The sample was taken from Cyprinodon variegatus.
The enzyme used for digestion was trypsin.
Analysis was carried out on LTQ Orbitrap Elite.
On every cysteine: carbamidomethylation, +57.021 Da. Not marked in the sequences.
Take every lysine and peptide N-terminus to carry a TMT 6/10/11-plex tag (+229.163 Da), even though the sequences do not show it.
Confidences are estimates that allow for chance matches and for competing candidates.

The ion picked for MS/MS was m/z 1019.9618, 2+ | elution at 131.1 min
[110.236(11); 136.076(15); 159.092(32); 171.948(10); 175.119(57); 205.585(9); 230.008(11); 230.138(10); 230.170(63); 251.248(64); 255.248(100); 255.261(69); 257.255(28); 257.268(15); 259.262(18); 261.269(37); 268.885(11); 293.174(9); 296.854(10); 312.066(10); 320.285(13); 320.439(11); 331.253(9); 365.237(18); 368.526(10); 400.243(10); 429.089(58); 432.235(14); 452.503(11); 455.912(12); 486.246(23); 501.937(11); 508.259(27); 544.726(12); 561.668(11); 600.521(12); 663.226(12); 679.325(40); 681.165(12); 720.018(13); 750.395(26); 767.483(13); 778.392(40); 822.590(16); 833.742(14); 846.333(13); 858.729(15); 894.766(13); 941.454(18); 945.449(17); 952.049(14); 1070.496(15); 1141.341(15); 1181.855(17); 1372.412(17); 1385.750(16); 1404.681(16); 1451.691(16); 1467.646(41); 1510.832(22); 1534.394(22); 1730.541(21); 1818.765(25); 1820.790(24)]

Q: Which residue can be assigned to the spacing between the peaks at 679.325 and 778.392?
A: The peaks are 99.067 apart, matching valine (V) with residue mass 99.068.

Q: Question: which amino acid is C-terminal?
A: Arginine, symbol R.

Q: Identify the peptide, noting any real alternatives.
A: YDGNVYENM[+15.9949]FEWAR
Assignment confidence: firm
Alternatives: none

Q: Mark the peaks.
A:
- 175.12: y1
- 432.24: y3
- 508.26: b2
- 679.33: b4
- 778.39: b5
- 941.45: b6
- 1070.50: b7
- 365.24: a1
- 750.40: a5
- 136.08: imm. Y
- 159.09: imm. W
- 230.17: whole tag

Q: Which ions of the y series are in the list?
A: y1 and y3.

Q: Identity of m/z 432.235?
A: m/z 432.235 = y3; the last 3 residues (WAR), charge 1+.